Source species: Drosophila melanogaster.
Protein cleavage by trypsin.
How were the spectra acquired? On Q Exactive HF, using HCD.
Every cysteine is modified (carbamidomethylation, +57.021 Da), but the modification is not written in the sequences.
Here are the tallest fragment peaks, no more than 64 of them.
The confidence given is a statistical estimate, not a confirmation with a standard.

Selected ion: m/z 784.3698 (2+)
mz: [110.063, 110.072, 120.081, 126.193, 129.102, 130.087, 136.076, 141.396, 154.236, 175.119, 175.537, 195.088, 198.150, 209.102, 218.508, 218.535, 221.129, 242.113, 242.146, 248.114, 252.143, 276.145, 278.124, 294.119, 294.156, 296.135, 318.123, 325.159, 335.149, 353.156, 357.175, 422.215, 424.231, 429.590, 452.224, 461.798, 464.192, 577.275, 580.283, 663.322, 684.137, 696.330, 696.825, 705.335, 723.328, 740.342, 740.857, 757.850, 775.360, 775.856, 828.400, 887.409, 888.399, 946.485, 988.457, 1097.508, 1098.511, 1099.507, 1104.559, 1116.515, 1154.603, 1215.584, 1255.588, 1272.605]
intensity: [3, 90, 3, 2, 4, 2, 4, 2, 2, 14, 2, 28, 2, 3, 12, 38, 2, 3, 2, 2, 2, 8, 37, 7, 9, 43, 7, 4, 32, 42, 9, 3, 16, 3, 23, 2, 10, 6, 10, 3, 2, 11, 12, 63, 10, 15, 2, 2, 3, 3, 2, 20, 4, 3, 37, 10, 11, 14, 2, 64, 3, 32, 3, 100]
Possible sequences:
  SAHGVQTFYIECR 99%
PTMs: only the fixed ones | Calculated monoisotopic mass: 1566.7249 Da | Precursor mass error: +0.1 ppm | Bonds covered: 12 of 12 | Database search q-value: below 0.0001 | Source protein: Spectrin beta chain (beta-Spec, Q00963) | Protein positions: 950-962 | Precursor neutral mass: 1566.725 Da
Annotated peaks:
1272.605 → y_10
110.072 → imm H
1116.515 → y_8
705.335 → y_11++
296.135 → b_3
353.156 → b_4
988.457 → y_7
278.124 → b_3-H2O
335.149 → y_2
1215.584 → y_9
195.088 → int(HG)
452.224 → b_5
887.409 → y_6
424.231 → a_5
740.342 → y_5
175.119 → y_1
1099.507 → y_8-H2O isotope
696.825 → y_11-NH3++
696.330 → y_11-H2O++
1098.511 → y_8-H2O
580.283 → b_6
464.192 → y_3
294.156 → int(HGV)
318.123 → y_2-NH3
577.275 → y_4
136.076 → imm Y
209.102 → int(AH)
1255.588 → y_10-NH3
775.856 → parent-NH3++
120.081 → imm F
422.215 → int(HGVQ)
663.322 → b_7-H2O
775.360 → parent-H2O++
828.400 → b_8
740.857 → y_12++